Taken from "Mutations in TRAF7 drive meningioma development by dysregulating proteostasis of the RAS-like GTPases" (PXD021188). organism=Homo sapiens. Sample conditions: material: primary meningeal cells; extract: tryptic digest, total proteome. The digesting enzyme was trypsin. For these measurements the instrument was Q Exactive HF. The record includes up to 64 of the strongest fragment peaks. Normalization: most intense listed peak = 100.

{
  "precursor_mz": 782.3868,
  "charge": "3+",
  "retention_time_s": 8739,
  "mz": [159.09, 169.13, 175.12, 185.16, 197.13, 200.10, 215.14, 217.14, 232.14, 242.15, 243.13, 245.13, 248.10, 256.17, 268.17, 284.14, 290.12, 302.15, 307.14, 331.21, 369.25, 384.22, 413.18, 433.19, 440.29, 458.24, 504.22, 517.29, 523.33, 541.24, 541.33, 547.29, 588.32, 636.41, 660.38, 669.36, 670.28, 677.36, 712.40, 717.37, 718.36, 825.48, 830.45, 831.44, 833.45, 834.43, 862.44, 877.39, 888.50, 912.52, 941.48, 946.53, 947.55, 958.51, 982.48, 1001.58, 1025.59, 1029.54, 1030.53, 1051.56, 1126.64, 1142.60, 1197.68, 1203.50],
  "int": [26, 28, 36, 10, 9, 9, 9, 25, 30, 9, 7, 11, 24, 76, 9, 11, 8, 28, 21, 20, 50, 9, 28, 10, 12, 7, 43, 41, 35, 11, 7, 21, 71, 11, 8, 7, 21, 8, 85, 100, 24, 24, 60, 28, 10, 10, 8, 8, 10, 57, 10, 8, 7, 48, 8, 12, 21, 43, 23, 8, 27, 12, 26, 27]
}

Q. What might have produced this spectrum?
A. LMGMTPWEQELAQLEAWVGR
Reliability: confident, 99%
Other candidates: none in contention

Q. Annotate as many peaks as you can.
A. {"W immonium": 159.09, "y1": 175.12, "a2": 217.14, "y2": 232.14, "b2": 245.13, "internal GMT": 290.12, "b3": 302.15, "y3": 331.21, "internal PWE": 413.18, "b4": 433.19, "y4": 517.29, "internal PWEQ": 541.24, "y5": 588.32, "internal PWEQE": 670.28, "y6": 717.37, "y7": 830.45, "y8-NH3": 941.48, "y8": 958.51, "y9": 1029.54, "b10": 1203.50}

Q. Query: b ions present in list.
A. b2, b3, b4 and b10.

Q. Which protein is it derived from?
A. Rho guanine nucleotide exchange factor 1 (ARHGEF1, Q92888), residues 162 to 181.

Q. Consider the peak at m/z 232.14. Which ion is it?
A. That's y2 at m/z 232.14, in other words the last 2 residues (GR), charge 1+.

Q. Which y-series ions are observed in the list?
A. y1, y2, y3, y4, y5, y6, y7, y8 and y9.